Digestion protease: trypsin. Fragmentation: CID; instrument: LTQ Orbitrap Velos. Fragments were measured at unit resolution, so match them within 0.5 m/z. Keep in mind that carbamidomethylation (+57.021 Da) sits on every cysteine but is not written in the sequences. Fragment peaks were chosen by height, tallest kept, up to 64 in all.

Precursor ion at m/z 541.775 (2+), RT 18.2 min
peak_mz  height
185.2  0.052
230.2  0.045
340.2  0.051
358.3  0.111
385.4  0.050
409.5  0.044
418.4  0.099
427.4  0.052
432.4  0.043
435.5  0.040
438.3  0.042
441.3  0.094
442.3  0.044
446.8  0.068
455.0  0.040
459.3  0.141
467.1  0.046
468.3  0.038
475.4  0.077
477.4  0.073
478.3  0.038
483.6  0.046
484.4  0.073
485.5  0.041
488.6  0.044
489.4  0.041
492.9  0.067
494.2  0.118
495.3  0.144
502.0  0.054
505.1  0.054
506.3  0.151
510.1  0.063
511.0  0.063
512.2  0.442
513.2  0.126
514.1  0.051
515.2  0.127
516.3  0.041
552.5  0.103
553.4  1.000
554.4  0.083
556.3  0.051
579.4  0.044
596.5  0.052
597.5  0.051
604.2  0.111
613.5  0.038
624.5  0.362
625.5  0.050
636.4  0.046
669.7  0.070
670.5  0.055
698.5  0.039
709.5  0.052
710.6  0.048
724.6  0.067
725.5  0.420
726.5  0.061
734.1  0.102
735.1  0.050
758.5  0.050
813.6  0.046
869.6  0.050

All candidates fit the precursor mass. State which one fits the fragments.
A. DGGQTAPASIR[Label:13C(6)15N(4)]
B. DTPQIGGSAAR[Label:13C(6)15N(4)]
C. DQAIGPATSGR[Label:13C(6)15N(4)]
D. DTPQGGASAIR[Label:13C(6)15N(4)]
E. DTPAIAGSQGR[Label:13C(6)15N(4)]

A. b and y ions that find a matching peak: 11 for A, 5 for B, 3 for C, 5 for D and 5 for E.

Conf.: secure, 99%
Peak annotations: 185.2 y1, 230.2 b3, 340.2 b4-H2O, 358.3 b4, 385.4 y3, 418.4 y8-H2O²⁺, 441.3 b5-H2O, 459.3 b5, 512.2 b6-H2O, 553.4 y5, 554.4 y5 13C, 624.5 y6, 625.5 y6 13C, 698.5 b8, 725.5 y7, 726.5 y7 13C